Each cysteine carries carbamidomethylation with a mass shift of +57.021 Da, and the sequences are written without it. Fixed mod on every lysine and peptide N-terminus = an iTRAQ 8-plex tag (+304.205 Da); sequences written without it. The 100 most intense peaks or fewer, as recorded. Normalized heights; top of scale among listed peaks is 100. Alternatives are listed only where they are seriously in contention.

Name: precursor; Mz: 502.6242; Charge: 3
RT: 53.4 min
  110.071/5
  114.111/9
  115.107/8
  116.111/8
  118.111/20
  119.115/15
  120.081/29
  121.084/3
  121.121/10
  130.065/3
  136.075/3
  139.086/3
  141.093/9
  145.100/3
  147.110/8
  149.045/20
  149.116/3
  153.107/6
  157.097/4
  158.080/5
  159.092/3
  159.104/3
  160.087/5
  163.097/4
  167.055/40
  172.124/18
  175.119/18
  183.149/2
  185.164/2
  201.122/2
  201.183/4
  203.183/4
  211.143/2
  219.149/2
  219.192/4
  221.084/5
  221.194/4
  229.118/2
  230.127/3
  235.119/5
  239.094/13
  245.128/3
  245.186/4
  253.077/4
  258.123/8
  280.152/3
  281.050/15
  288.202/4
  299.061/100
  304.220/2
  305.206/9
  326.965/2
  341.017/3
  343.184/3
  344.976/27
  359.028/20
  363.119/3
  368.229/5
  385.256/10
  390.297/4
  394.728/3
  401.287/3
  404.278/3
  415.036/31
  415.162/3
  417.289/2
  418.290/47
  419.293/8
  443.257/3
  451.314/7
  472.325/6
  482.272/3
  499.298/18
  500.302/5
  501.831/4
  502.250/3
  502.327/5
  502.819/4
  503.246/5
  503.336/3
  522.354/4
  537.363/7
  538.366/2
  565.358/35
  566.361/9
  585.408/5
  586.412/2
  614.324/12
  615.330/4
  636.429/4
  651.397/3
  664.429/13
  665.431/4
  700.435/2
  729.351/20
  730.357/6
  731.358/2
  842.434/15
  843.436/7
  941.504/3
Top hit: LFVLDDNPIR - very strong
Mods: only the fixed ones
Theoretical neutral mass: 1504.8556 Da
Mass error: -3.2 ppm
Bonds covered: 8 of 9
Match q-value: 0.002
Taxon: Penaeus vannamei
Cleavage: one end was not made by the enzyme
Residues whose order the peaks leave open: L1-F2
Ions assigned: 114.111 -> reporter; 115.107 -> reporter; 116.111 -> reporter; 118.111 -> reporter; 119.115 -> reporter; 121.121 -> reporter; 175.119 -> y1; 288.202 -> y2; 368.229 -> y3-NH3; 385.256 -> y3; 390.297 -> a1; 482.272 -> y4-NH3; 499.298 -> y4; 500.302 -> y4 13C; 537.363 -> a2; 538.366 -> a2 13C; 565.358 -> b2; 566.361 -> b2 13C; 614.324 -> y5; 615.330 -> y5 13C; 664.429 -> b3; 665.431 -> b3 13C; 729.351 -> y6; 730.357 -> y6 13C; 731.358 -> y6 13C2; 842.434 -> y7; 843.436 -> y7 13C; 941.504 -> y8

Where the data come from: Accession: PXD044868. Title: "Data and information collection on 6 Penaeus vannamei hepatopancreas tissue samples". Source species: Penaeus vannamei. Sample details: material: hepatopancreas; treatment: white spot syndrome virus infection; time: 12 h post infection. Digestion of the proteins employed trypsin. The spectra were recorded on Q Exactive HF.